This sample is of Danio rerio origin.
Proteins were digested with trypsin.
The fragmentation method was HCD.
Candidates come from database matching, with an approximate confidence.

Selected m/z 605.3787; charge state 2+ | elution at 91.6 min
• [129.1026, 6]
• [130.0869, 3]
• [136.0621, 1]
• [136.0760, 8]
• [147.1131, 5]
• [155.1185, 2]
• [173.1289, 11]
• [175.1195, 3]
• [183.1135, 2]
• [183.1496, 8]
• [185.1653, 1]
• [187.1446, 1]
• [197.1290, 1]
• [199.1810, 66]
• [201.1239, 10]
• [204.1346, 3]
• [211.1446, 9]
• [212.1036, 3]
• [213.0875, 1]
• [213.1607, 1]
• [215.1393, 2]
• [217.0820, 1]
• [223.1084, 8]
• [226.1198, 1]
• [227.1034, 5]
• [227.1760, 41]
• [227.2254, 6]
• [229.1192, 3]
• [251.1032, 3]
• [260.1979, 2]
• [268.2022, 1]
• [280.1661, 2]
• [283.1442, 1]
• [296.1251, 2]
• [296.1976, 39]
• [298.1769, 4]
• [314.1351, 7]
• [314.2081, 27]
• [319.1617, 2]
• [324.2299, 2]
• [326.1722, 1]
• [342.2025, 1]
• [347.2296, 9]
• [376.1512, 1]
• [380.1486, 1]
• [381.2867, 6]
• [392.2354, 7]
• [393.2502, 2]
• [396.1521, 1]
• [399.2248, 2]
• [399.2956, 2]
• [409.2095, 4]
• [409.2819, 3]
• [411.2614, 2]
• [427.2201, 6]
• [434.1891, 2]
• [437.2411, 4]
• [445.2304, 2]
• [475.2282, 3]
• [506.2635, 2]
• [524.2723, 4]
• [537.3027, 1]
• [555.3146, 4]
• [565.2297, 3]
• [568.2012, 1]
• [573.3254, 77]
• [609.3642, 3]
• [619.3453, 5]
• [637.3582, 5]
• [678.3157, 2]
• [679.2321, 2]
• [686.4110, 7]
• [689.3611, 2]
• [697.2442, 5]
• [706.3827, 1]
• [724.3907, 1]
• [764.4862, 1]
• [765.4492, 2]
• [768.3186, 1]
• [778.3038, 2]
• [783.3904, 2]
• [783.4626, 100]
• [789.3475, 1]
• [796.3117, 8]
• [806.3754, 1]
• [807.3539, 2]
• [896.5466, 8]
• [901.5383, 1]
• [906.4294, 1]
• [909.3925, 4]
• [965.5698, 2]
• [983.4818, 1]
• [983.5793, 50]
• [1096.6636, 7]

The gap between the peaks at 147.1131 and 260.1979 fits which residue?
The spacing of 113.0848 matches leucine or isoleucine (L/I), whose residue mass is 113.0841.

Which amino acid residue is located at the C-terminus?
Residue: lysine (K).

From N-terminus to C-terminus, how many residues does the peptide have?
The peptide is 11 residues long.

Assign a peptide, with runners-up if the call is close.
ILSLPLPESLK [very high]

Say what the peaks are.
147.1131 = y1, 260.1979 = y2, 347.2296 = y3, 573.3254 = y5, 686.4110 = y6, 783.4626 = y7, 392.2354 = y7(2+), 896.5466 = y8, 983.5793 = y9, 1096.6636 = y10, 227.1760 = b2, 314.2081 = b3, 129.1026 = y1-18, 130.0869 = y1-17, 555.3146 = y5-18, 765.4492 = y7-18, 965.5698 = y9-18, 296.1976 = b3-18, 409.2819 = b4-18, 199.1810 = a2, 173.1289 = LS-28 internal, 183.1135 = LS-18 internal, 183.1496 = LP-28 internal, 201.1239 = LS internal, 211.1446 = LP internal, 217.0820 = ES internal, 227.1034 = PE internal, 280.1661 = SLP-18 internal, 296.1251 = PES-18 internal, 298.1769 = SLP internal, 314.1351 = PES internal, 324.2299 = LPL internal, 411.2614 = LSLP internal, 427.2201 = LPES internal, 437.2411 = PLPE internal, 524.2723 = PLPES internal, 637.3582 = PLPESL internal

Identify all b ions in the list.
b2 and b3.

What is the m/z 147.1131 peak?
The m/z 147.1131 peak is y1, meaning the last residue (K), charge 1+.

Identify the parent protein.
Protein-L-isoaspartate O-methyltransferase domain-containing protein 1 isoform X1 (pcmtd1, A0AC58IPH1), residues 340 to 350.

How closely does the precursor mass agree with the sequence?
That is an error of +4.0 ppm, since the calculated m/z is 605.3763.